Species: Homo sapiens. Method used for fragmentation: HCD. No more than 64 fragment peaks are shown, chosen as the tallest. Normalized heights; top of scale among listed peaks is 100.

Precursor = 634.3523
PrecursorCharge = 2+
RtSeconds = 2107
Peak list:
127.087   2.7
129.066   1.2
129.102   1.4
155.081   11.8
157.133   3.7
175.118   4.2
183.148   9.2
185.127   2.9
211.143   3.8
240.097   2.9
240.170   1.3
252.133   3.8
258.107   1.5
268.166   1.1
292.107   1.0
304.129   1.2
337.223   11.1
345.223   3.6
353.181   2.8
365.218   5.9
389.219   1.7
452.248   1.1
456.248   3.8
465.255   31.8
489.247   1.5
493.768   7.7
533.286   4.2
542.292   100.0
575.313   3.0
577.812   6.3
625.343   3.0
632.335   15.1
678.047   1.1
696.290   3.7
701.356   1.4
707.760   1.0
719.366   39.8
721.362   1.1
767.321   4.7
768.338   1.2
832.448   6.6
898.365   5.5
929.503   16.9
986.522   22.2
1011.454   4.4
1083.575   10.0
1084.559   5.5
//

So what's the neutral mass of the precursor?
In daltons, 1266.690, from (m/z − 1.00728) × 2.

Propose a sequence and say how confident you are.
LAPGPISGTEGLR
How sure: very strong, 99%

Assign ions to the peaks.
127.087 = int(PG-CO); 155.081 = int(PG); 157.133 = a2; 175.118 = y1; 183.148 = int(PI-CO); 185.127 = b2; 211.143 = int(PI); 252.133 = int(PGP); 268.166 = int(GPI); 345.223 = y3; 365.218 = int(PGPI); 452.248 = int(PGPIS); 465.255 = y9++; 493.768 = y10++; 533.286 = y11-H2O++; 542.292 = y11++; 575.313 = y5; 577.812 = y12++; 625.343 = parent-H2O++; 632.335 = y6; 701.356 = y7-H2O; 719.366 = y7; 832.448 = y8; 929.503 = y9; 986.522 = y10; 1083.575 = y11

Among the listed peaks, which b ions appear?
b2.

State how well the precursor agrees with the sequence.
Computed m/z 634.3539, giving -2.5 ppm error.

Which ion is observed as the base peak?
The identity of the m/z 542.292 peak is y11++: the last 11 residues (PGPISGTEGLR), charge 2+.